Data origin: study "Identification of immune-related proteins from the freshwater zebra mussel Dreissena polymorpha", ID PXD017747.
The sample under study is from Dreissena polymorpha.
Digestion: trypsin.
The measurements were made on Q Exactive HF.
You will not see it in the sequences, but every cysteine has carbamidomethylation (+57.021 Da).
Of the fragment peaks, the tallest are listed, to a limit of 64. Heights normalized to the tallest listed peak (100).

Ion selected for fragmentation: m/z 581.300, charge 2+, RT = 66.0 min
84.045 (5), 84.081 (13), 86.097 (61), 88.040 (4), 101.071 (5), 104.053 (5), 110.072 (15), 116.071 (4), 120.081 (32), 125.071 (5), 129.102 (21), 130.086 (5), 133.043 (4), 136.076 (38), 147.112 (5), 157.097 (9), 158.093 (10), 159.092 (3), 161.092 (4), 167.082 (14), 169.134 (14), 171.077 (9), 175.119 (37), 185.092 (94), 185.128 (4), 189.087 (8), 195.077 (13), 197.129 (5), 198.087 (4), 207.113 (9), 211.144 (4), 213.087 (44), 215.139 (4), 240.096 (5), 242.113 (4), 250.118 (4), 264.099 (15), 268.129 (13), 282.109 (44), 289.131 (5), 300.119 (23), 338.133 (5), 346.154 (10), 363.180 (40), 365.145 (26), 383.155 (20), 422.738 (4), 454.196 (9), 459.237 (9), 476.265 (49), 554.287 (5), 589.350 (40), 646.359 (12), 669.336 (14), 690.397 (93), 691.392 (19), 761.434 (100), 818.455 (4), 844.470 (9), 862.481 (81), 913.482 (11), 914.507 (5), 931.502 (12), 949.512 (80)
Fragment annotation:
| m/z | ion |
|---|---|
| 175.119 | y_1 |
| 363.180 | y_3 |
| 476.265 | y_4 |
| 589.350 | y_5 |
| 690.397 | y_6 |
| 761.434 | y_7 |
| 862.481 | y_8 |
| 949.512 | y_9 |
| 213.087 | b_2 |
| 300.119 | b_3 |
| 158.093 | y_1-NH3 |
| 289.131 | y_2-NH3 |
| 346.154 | y_3-NH3 |
| 459.237 | y_4-NH3 |
| 844.470 | y_8-H2O |
| 422.738 | y_8-H2O^2+ |
| 931.502 | y_9-H2O |
| 195.077 | b_2-H2O |
| 282.109 | b_3-H2O |
| 383.155 | b_4-H2O |
| 454.196 | b_5-H2O |
| 88.040 | a_1 |
| 185.092 | a_2 |
| 161.092 | ST-CO internal |
| 171.077 | ST-H2O internal |
| 189.087 | ST internal |
| 197.129 | TL-H2O internal |
| 215.139 | TL internal |
| 86.097 | imm L/I |
| 104.053 | imm M |
Call: DPSTATLLGMR (0.99)
Molecular formula: C48H84N14O17S
Share of listed intensity explained: 72%
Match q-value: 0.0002
Observed mass: 1160.585 Da
Stretches of unproven order: D1-P2, G9-M10